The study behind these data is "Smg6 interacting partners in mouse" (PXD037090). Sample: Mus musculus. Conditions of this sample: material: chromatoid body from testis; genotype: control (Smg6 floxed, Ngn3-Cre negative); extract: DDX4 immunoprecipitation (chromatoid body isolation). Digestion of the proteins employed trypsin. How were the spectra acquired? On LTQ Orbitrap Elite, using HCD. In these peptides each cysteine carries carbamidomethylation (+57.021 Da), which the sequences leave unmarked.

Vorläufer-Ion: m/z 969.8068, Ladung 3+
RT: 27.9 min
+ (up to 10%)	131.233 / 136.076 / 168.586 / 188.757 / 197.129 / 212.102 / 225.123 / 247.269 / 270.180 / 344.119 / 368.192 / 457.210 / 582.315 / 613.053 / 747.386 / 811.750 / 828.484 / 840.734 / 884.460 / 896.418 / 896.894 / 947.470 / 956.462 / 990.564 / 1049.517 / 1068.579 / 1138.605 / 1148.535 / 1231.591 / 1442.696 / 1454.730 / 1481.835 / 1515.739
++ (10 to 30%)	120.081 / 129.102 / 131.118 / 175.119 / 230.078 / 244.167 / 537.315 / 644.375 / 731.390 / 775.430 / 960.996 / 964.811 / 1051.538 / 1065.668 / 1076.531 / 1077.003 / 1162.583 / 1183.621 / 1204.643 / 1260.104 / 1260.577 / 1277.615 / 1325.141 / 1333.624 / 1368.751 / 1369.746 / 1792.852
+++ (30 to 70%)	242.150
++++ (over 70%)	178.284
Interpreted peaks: y1+ +R = 175.119, y6+ = 644.375, y10+ = 1049.517, y11+ +L = 1162.583, y12+ +D = 1277.615, y14+ +TH = 1515.739, y16++ +FE = 896.418, y19++ +NFV = 1076.531, y22++ +PNV = 1231.591, y23++ +G = 1260.104, y24++ +F = 1333.624, b2+ +IQ = 242.150, y12-NH3+ = 1260.577, y24-NH3++ = 1325.141, b2-NH3+ = 225.123, int. GPNV = 368.192, imm(F) = 120.081
Top hit: IQFGPNVNFVFETHDLSCASPATISR
Probability: 90%
Modifications: only the fixed ones
Intensity explained: 30%
Backbone bonds with an ion: 11 of 25
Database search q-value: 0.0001
From protein: Cytoplasmic dynein 2 heavy chain 1 (Dync2h1, Q45VK7)
Taxon: Mus musculus
Observed mass: 2906.399 Da